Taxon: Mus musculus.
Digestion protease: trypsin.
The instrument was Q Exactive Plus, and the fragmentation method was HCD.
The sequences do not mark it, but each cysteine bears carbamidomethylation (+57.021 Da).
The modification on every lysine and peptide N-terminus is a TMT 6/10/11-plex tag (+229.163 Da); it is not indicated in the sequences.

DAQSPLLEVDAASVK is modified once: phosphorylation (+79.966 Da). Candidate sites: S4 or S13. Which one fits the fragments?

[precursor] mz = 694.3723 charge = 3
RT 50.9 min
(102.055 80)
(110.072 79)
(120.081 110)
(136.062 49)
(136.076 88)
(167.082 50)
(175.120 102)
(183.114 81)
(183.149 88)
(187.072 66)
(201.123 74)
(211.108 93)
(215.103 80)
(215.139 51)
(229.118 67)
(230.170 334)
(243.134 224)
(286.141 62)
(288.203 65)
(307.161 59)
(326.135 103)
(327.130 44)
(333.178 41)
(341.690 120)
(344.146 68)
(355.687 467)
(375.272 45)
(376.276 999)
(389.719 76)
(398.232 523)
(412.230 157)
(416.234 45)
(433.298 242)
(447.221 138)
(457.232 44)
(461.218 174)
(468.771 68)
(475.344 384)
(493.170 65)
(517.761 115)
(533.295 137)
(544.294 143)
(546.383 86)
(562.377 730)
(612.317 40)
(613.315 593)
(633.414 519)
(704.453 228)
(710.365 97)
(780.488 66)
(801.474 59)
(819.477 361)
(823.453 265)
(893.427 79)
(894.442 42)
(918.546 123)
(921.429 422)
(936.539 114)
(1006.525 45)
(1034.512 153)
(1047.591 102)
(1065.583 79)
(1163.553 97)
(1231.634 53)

S4 is the site: DAQS[Phospho]PLLEVDAASVK. The assignment to S4 agrees with y3 at 562.377, y4 at 633.414 and b6 at 921.429, while the assignment to S13 does not.

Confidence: 0.99
What each peak is: 376.276 [y1] | 475.344 [y2] | 562.377 [y3] | 633.414 [y4] | 704.453 [y5] | 819.477 [y6] | 918.546 [y7] | 1047.591 [y8] | 416.234 [b2] | 544.294 [b3] | 921.429 [b6] | 1034.512 [b7] | 1163.553 [b8] | 801.474 [y6-H2O] | 613.315 [b4-H3PO4] | 710.365 [b5-H3PO4] | 823.453 [b6-H3PO4] | 936.539 [b7-H3PO4] | 1065.583 [b8-H3PO4] | 1006.525 [a7] | 187.072 [internal DA] | 201.123 [internal EV-CO] | 211.108 [internal EV-H2O] | 215.103 [internal VD] | 215.139 [internal LE-CO] | 229.118 [internal EV] | 243.134 [internal LE] | 286.141 [internal VDA] | 326.135 [internal EVD-H2O] | 344.146 [internal EVD] | 457.232 [internal LEVD] | 102.055 [imm(E)] | 230.170 [tag ion]